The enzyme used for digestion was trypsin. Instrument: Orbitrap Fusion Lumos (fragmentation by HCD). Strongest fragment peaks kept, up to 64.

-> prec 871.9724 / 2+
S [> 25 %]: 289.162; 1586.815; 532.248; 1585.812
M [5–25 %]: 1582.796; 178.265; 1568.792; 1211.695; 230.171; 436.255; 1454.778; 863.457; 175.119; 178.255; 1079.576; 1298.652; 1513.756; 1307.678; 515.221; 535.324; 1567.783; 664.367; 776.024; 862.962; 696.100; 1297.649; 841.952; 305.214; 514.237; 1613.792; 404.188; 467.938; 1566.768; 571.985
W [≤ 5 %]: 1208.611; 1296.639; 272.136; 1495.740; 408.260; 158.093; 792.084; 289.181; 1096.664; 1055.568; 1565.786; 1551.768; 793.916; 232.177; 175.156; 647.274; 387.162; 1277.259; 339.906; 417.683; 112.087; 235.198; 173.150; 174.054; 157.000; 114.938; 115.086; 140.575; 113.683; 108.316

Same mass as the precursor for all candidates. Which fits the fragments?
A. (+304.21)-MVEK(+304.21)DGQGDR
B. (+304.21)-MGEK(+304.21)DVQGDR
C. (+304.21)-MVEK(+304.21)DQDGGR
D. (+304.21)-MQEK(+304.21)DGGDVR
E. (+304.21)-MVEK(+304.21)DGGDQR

Selected: C, (+304.21)-MVEK(+304.21)DQDGGR.

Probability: 99%
Interpreted peaks:
289.162,y3
532.248,y5
1211.695,b5
436.255,b1
1454.778,b7
863.457,precursor-NH3^2
175.119,y1
1079.576,y7
1307.678,y9
515.221,y5-NH3
535.324,b2
664.367,b3
862.962,precursor-H2O^2
305.214,intact tag
514.237,y5-H2O
404.188,y4
1208.611,y8
272.136,y3-NH3
408.260,a1
158.093,y1-NH3
1096.664,b4
647.274,y6
387.162,y4-NH3
112.087,Imm-R-NH3